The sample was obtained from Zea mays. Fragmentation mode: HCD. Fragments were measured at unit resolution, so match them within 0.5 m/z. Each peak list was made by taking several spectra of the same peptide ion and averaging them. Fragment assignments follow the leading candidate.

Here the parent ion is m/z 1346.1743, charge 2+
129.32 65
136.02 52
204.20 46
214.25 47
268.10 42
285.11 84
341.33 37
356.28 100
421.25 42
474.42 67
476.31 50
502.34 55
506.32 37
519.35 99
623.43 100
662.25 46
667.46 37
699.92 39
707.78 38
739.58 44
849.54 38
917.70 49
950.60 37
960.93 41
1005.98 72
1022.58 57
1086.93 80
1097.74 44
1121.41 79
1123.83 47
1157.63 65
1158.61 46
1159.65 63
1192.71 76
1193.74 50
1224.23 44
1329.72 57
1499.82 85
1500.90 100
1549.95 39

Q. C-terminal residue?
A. K = lysine.

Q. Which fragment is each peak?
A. 476.31 = y(4), 623.43 = y(5), 1022.58 = y(9), 1499.82 = y(14), 214.25 = b(2), 285.11 = b(3), 356.28 = b(4), 519.35 = b(5), 1329.72 = b(12), 502.34 = b(5)-NH3, 1192.71 = b(11) or y(11), 136.02 = immonium Y, 1500.90 = y(14) M+1

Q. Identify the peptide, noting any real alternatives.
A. NVAAYYPATQIHAVAVGNEVFEEAK, probability 99%

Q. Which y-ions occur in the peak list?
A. y4, y5, y9 and y14.

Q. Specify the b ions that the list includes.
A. b2, b3, b4, b5 and b12.